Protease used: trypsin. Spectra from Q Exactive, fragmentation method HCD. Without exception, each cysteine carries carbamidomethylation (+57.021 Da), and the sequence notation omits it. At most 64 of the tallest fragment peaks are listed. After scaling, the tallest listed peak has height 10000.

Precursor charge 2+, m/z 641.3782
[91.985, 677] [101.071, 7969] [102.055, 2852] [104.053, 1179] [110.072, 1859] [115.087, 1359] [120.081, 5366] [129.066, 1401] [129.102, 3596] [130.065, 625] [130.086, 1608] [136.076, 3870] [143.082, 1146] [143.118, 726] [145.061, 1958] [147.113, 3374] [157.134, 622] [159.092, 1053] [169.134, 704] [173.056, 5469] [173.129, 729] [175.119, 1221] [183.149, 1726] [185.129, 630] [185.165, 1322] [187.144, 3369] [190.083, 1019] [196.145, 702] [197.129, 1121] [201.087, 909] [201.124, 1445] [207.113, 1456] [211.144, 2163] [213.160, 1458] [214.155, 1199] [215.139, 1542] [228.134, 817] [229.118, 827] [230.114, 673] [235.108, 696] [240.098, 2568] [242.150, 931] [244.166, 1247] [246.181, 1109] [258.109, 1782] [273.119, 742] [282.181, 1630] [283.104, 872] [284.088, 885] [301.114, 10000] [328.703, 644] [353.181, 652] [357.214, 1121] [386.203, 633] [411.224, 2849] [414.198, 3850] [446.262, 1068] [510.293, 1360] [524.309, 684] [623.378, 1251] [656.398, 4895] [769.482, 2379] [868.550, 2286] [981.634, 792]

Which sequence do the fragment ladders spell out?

With a charge of 2+, the precursor at m/z 641.3782 amounts to 1280.742 Da as a neutral molecule.

y ladder, read from the C-terminal end, beginning with water plus a proton (19.018):
y1 147.113: +128.095 = K
y2 246.181: +99.068 = V
y4 446.262: +200.081 = a gap that fits A + E (order open)
y6 656.398: +210.136 = a gap that fits L/I + P (order open)
y7 769.482: +113.084 = L/I
y8 868.550: +99.068 = V
y9 981.634: +113.084 = L/I
Delta (MH+ - last y): 300.12 = a gap that fits H + Y, or N + W (order open)

b-ion ladder, read starting at the N-terminus, from a single proton (1.007):
b? 173.056: +172.049 = a gap that fits D + G (order open)
b? 301.114: +128.058 = Q
b? 414.198: +113.084 = L/I

That gives <gap 172.049>QLVL<gap 210.136><gap 200.081>VK; these steps do not settle the rest. Mass does not tell L from I, so L stands for either.

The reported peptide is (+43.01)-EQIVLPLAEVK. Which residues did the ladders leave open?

(+43.01)-E accounts for the 172.049 gap (calc. 172.048).
PL accounts for the 210.136 gap (calc. 210.137).
AE accounts for the 200.081 gap (calc. 200.080).
Its calculated mass is 1280.734 Da, and the precursor gives 1280.742.

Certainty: 90%
Assigned peaks:
  147.113 y1
  246.181 y2
  446.262 y4
  656.398 y6
  328.703 y6^2
  769.482 y7
  868.550 y8
  981.634 y9
  173.056 b1
  301.114 b2
  414.198 b3
  129.102 y1-H2O
  130.086 y1-NH3
  357.214 y3-H2O
  283.104 b2-H2O
  284.088 b2-NH3
  145.061 a1
  273.119 a2
  386.203 a3
  282.181 int. PLA
  411.224 int. PLAE
  510.293 int. PLAEV
  101.071 imm Q
  102.055 imm E